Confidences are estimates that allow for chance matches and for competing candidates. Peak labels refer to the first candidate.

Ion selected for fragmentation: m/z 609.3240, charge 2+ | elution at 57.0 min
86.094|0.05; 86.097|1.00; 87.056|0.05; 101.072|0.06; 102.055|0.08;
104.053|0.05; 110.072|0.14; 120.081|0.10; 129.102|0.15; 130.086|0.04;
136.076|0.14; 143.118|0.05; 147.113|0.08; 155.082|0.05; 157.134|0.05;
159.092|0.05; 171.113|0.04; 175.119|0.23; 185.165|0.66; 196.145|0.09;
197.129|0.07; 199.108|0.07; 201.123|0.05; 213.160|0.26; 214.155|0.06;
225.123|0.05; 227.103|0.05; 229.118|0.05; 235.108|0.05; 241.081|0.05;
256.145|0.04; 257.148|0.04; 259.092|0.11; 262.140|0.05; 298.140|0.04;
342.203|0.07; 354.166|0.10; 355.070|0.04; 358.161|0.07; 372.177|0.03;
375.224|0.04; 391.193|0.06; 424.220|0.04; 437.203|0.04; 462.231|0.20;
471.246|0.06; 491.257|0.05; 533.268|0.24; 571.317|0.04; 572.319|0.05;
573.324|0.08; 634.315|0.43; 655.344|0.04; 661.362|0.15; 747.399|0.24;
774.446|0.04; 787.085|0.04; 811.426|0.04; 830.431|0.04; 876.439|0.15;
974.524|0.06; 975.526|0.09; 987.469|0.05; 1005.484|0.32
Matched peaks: 175.12: y1, 391.19: y3, 462.23: y4, 533.27: y5, 634.32: y6, 747.40: y7, 876.44: y8, 1005.48: y9, 213.16: b2, 342.20: b3, 471.25: b4, 987.47: y9-H2O, 185.17: a2, 201.12: internal-VE-CO, 229.12: internal-VE, 241.08: internal-EE-H2O, 259.09: internal-EE, 354.17: internal-EEL-H2O, 358.16: internal-VEE, 372.18: internal-EEL, 86.10: L/I immonium, 102.06: E immonium
Suggested sequence: LVEELTAATDR
Match confidence: confident
Mods: none
Formula: C51H88N14O20
Calculated monoisotopic mass: 1216.6299 Da
Share of listed intensity explained: 64%
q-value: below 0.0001
Source protein: RUN and FYVE domain-containing protein 1 (rufy1, A0A8C4HHS4)
Protein positions: 350-360
Measured neutral mass: 1216.633 Da
Residues the ladder does not order: L1-V2, T9-D10

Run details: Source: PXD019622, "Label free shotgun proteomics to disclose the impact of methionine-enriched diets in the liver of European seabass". This one is from Dicentrarchus labrax. Recorded for this sample: material: liver; time: 85 days of feeding. Protease for the digest: trypsin. For these measurements the instrument was Q Exactive.